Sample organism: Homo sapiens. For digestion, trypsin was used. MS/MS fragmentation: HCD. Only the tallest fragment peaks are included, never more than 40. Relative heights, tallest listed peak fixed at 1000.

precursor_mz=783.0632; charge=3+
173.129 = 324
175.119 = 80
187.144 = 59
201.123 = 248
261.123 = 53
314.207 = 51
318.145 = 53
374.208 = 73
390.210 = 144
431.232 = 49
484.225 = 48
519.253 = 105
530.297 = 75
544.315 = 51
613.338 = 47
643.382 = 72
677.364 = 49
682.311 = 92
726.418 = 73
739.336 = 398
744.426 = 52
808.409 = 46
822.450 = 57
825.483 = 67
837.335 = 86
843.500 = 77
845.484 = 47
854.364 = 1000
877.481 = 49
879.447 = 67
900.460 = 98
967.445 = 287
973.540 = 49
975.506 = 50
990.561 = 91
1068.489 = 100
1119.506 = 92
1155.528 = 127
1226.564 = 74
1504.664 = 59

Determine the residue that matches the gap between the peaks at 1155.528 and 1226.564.
The residue mass of alanine (A) is 71.037, which matches the gap of 71.036.

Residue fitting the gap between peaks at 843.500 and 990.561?
Taking the difference yields 147.061, in agreement with phenylalanine (F), residue mass 147.068.

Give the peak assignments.
175.119	y1 +R
390.210	y4 +GTG
519.253	y5 +E
682.311	y6 +Y
739.336	y7 +G
854.364	y8 +N[+0.9840]
967.445	y9 +I
484.225	y9(2+)
1068.489	y10 +T
1155.528	y11 +S
1226.564	y12 +A
1504.664	y14 +FM
201.123	b2 +SL
314.207	b3 +L
744.426	b7
843.500	b8 +V
990.561	b9 +F
837.335	y8-NH3
613.338	b6-H2O
726.418	b7-H2O
825.483	b8-H2O
173.129	a2
261.123	internal-PY
318.145	internal-GPY
374.208	internal-PYL

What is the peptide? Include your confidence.
SLLGPYLVFMASTIN[+0.9840]GYEGTGR
Probability correct: 99%

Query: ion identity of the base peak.
m/z 854.364 is assigned as y8, that is, the last 8 residues (NGYEGTGR), charge 1+.

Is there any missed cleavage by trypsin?
None.